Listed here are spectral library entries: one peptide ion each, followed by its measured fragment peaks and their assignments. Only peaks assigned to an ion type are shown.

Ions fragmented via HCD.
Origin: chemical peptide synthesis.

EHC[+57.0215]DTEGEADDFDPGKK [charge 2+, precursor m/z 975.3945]
-----
1. (129.1024,10) (y1-H2O)
2. (147.1116,2) (y1)
3. (186.1231,3) (internal GK)
4. (249.0977,17) (b2-H2O)
5. (257.1974,2) (y2-H2O)
6. (267.1082,28) (b2)
7. (275.2079,4) (y2)
8. (283.1761,21) (internal PGK)
9. (332.2309,4) (y3)
10. (377.1115,2) (internal C[+57.0215]DT)
11. (409.1270,3) (b3-H2O)
12. (411.2714,5) (y4-H2O)
13. (427.1412,9) (b3)
14. (429.2817,100) (y4)
15. (524.1575,9) (b4-H2O)
16. (542.1665,5) (b4)
17. (544.3118,4) (y5)
18. (625.2022,5) (b5-H2O)
19. (643.2140,3) (b5)
20. (691.3752,6) (y6)
21. (754.2444,7) (b6-H2O)
22. (772.2574,4) (b6)
23. (806.4101,5) (y7)
24. (811.2643,3) (b7-H2O)
25. (910.8786,4) (y16++)
26. (911.3743,4) (y16++ iso1)
27. (921.4379,2) (y8)
28. (940.3130,5) (b8-H2O)
29. (958.3337,5) (b8)
30. (966.3874,8) (precursor-H2O++)
31. (992.4717,5) (y9)
32. (1011.3414,2) (b9-H2O)
33. (1126.3911,2) (b10-H2O)
34. (1144.3750,3) (b10)
35. (1178.5542,9) (y11)
36. (1259.4110,3) (b11)
37. (1289.5405,2) (y12-H2O)
38. (1307.5728,4) (y12)
39. (1408.6158,7) (y13)
40. (1503.4939,12) (b13-H2O)
41. (1521.5201,13) (b13)
42. (1523.6466,6) (y14)
43. (1683.6823,9) (y15)
-----
Estimated probability: 99%